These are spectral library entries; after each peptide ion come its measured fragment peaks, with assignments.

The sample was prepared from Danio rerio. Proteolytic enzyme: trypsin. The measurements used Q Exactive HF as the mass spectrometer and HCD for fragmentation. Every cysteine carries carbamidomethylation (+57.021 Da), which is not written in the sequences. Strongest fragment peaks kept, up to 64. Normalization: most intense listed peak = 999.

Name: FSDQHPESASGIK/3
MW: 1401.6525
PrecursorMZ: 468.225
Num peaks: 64
110.072 252 immonium H
115.087 77
120.081 999 immonium F
129.103 620 y1-H2O+
130.087 430 y1-NH3+
136.076 244
143.082 41
147.113 673 y1+
159.113 71 y3++
162.092 37
173.093 38
175.120 104
185.165 42
197.129 37
207.113 119 a2+
211.145 45
226.119 42
234.145 146
235.108 40 b2+
240.135 96 int(SGI-H2O)
249.099 44
258.145 187 int(SGI)
271.122 217
276.156 112
288.149 181
317.180 61
321.178 51
394.711 44 y8++
403.190 64
411.202 94
411.705 399
439.218 76
440.184 56
450.235 88
459.749 97
460.244 75
463.241 61 y9++
470.292 52
498.287 298
518.759 69 y10-NH3++
551.258 44
562.321 37 y6+
572.379 57
584.786 59 y11++
595.294 56
596.289 60
597.290 61
628.299 160 y12++
633.358 223
649.358 227
661.351 555
666.285 94
724.335 83
725.348 122
762.399 275
779.372 39
788.417 376 y8+
790.394 743
807.427 64
808.398 164
809.379 38
822.399 73
836.392 37
925.475 39 y9+
Confidence in the match: high

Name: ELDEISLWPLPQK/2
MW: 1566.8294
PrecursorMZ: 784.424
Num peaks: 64
110.072 55
120.082 145
129.103 136 y1-H2O+
130.087 90 y1-NH3+
136.076 56
147.113 223 y1+
159.092 192 immonium W
175.120 112
183.150 53
187.088 50
197.129 174
201.124 116 int(IS)
213.298 160
215.139 718 a2+
217.083 71 int(DE-CO)
225.123 221 b2-H2O+
226.119 222 int(PQ)
227.102 56
228.134 62
240.135 50
243.134 466 b2+
245.077 412 int(DE)
246.129 151
258.124 103
258.151 49
260.197 68
312.158 94
337.189 61
338.207 69
340.150 214 b3-H2O+
354.215 61 y3-H2O+
356.221 50
358.161 207 b3+
372.225 999 y3+
372.278 49
425.238 58
451.187 54
469.194 166 b4-H2O+
485.317 60
487.204 180 b4+
536.272 67
540.266 60
582.363 672 y5+
599.380 339
600.287 61 b5+
651.305 73
669.313 132 b6-H2O+
712.466 69
713.469 88
767.444 64
768.444 409 y6+
881.529 100 y7+
954.573 79
955.568 169
968.561 594 y8+
1068.643 67
1081.645 181 y9+
1125.674 155
1195.708 49
1210.641 99
1211.697 150
1212.706 316
1325.743 209
1326.709 124
Confidence in the match: high